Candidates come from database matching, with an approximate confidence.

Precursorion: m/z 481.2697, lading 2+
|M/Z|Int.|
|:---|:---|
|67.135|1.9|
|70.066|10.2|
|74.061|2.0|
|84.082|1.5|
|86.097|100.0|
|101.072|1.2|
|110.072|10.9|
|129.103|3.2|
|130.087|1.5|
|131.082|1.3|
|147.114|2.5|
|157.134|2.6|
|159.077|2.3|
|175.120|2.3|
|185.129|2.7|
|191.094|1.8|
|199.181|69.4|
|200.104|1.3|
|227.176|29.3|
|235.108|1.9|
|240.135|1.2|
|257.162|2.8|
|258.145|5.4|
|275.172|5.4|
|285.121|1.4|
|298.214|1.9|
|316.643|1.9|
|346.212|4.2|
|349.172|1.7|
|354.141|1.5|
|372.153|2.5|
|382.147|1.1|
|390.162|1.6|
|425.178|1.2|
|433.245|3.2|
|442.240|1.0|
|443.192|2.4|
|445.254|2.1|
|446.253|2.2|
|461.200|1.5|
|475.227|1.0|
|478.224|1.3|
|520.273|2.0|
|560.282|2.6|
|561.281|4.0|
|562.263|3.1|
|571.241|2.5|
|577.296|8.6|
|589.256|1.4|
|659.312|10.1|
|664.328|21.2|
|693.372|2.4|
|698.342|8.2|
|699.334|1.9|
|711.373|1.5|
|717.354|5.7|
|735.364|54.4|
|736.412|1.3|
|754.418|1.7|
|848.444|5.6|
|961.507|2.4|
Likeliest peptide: LLASGSSAQK 99%
Calculated monoisotopic mass: 960.5240 Da
Error: +0.9 ppm
Bond coverage: 9 of 9
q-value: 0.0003
Protein: Phosphate-binding protein (pstS1, A0ABY3Z5U7)
Species: Streptomyces rimosus
Observed mass: 960.525 Da
Stretches of unproven order: none
Peak annotations: [(147.11, "y1"), (275.17, "y2"), (346.21, "y3"), (433.25, "y4"), (520.27, "y5"), (577.30, "y6"), (664.33, "y7"), (735.36, "y8"), (848.44, "y9"), (227.18, "b2"), (298.21, "b3"), (129.10, "y1-H2O"), (130.09, "y1-NH3"), (257.16, "y2-H2O"), (258.15, "y2-NH3"), (717.35, "y8-H2O"), (199.18, "a2"), (131.08, "int(AS-CO)"), (157.13, "int(LA-CO)"), (159.08, "int(AS)"), (185.13, "int(LA)"), (200.10, "int(AQ)"), (84.08, "imm. K-NH3"), (86.10, "imm. L/I"), (101.07, "imm. Q")]

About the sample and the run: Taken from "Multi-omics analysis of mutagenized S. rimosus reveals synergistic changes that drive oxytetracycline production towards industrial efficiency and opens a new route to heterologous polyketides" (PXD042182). The sample derives from Streptomyces rimosus subsp. rimosus. The proteins had been digested by trypsin. What were the spectra measured on? Q Exactive HF. Fragments with a clear isotope pattern were recalculated as singly charged ions.